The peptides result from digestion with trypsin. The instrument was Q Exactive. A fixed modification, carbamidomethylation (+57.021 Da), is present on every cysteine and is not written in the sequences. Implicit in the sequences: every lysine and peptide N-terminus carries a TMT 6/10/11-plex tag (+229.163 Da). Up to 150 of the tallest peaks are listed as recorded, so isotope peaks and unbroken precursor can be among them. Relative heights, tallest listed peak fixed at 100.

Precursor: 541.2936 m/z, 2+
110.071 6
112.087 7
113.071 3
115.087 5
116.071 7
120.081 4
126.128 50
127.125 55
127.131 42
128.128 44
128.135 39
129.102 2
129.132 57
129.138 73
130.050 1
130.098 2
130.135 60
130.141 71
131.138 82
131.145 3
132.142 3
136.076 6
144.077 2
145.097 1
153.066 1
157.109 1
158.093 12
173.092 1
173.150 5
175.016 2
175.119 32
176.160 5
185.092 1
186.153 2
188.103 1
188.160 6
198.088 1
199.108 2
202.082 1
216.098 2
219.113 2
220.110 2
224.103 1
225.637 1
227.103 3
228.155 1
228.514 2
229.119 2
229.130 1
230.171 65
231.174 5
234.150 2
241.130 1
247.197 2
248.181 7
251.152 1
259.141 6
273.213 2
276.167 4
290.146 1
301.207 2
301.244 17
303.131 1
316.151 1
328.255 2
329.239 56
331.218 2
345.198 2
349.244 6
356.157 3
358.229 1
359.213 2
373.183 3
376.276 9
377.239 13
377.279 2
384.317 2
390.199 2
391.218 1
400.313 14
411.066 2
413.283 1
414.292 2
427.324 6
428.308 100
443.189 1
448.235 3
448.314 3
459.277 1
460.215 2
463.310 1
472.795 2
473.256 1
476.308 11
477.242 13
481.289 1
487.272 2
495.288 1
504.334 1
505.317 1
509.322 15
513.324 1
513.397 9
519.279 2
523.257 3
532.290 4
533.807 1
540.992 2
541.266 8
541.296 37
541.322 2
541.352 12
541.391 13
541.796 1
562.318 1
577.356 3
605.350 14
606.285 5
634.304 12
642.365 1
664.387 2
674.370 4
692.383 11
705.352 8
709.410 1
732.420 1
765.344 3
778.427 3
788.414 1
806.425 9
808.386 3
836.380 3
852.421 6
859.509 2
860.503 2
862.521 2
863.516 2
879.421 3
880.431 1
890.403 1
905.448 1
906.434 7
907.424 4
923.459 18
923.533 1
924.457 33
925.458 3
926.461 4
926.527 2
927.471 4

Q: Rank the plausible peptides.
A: {"FVESNTR": "confident"}

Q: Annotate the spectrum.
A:
mz,ion
131.138,reporter
129.138,reporter
130.141,reporter
230.171,tag ion
130.135,reporter
129.132,reporter
127.125,reporter
126.128,reporter
128.128,reporter
127.131,reporter
128.135,reporter
541.296,precursor^2
175.119,y1
605.350,b3
377.239,b1
477.242,y4
158.093,y1-17
692.383,b4
476.308,b2
806.425,b5
705.352,y6
112.087,Imm-R-17
349.244,a1
259.141,y2-17
606.285,y5
231.174,tag ion M+1
120.081,Imm-F
532.290,precursor-18^2
276.167,y2
674.370,b4-18
373.183,y3-17
448.314,a2
778.427,a5
577.356,a3
132.142,reporter M+1
131.145,reporter
460.215,y4-17
664.387,a4
316.151,int(VES)
303.131,int(SNT)
157.109,y1-18
788.414,b5-18

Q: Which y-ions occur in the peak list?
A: y1, y2, y4, y5 and y6.

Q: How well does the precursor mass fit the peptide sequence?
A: From the calculated m/z, 541.2956, an error of -3.7 ppm follows.

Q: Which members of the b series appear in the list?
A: b1, b2, b3, b4 and b5.